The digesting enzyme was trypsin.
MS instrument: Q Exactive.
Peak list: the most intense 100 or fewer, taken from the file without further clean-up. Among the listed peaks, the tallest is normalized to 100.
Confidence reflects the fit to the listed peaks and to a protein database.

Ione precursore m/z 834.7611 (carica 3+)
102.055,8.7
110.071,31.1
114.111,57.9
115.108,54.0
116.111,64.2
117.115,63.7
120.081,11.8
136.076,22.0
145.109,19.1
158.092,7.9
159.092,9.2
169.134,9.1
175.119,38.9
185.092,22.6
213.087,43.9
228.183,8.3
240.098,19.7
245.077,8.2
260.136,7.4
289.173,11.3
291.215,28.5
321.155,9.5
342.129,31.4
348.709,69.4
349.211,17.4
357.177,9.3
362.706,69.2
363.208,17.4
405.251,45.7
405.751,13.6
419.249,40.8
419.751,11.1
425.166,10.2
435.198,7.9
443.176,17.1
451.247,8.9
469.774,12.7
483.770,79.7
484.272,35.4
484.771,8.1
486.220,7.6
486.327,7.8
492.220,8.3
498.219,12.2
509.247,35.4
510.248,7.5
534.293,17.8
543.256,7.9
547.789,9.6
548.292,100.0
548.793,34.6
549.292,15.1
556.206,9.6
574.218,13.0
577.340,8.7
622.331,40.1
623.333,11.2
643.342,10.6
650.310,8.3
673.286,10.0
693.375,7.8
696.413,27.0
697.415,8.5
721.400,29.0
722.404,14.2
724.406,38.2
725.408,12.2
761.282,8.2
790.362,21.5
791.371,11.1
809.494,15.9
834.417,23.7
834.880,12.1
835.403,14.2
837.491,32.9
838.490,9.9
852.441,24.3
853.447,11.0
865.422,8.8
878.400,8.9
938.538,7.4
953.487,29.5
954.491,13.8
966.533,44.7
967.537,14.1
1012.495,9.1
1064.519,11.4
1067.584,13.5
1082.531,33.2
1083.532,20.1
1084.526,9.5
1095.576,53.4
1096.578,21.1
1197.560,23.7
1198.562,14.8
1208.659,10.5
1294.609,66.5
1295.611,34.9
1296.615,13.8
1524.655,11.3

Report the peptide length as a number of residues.
Peptide length = 18 residues.

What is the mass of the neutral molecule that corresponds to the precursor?
2501.261 Da, the result of (m/z minus 1.00728) times 3.

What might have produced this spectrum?
[iTRAQ4plex]-K[iTRAQ4plex]C[Carbamidomethyl]FIEEIPDETMVIGNYR
Assignment confidence: confident
Other contenders: -

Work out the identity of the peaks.
102.055,E immonium
114.111,reporter
115.108,reporter
116.111,reporter
117.115,reporter
120.081,F immonium
136.076,Y immonium
145.109,whole tag
158.092,y_1-NH3+
175.119,y_1+
185.092,PD-CO internal
213.087,PD internal
245.077,DE internal
289.173,b_2++
321.155,y_2-NH3+
342.129,PDE internal
362.706,b_3++
363.208,b_3++ iso1
419.249,b_4++
419.751,b_4++ iso1
435.198,y_3-NH3+
443.176,PDET internal
483.770,b_5++
484.272,b_5++ iso1
484.771,b_5++ iso2
492.220,y_4-NH3+
509.247,y_4+
510.248,y_4+ iso1
548.292,b_6++
548.793,b_6++ iso1
549.292,b_6++ iso2
574.218,PDETM internal
577.340,b_2+
622.331,y_5+
623.333,y_5+ iso1
673.286,PDETMV internal
696.413,a_3+
697.415,a_3+ iso1
721.400,y_6+
722.404,y_6+ iso1
724.406,b_3+
725.408,b_3+ iso1
809.494,a_4+
837.491,b_4+
838.490,b_4+ iso1
852.441,y_7+
853.447,y_7+ iso1
938.538,a_5+
953.487,y_8+
954.491,y_8+ iso1
966.533,b_5+
967.537,b_5+ iso1
1064.519,y_9-H2O+
1067.584,a_6+
1082.531,y_9+
1083.532,y_9+ iso1
1084.526,y_9+ iso2
1095.576,b_6+
1096.578,b_6+ iso1
1197.560,y_10+
1198.562,y_10+ iso1
1208.659,b_7+
1294.609,y_11+
1295.611,y_11+ iso1
1296.615,y_11+ iso2

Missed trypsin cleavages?
1; cleavage was missed after K1.

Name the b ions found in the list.
b2, b3, b4, b5, b6 and b7.

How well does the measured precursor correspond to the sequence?
Expected m/z 834.7585; deviation +3.1 ppm.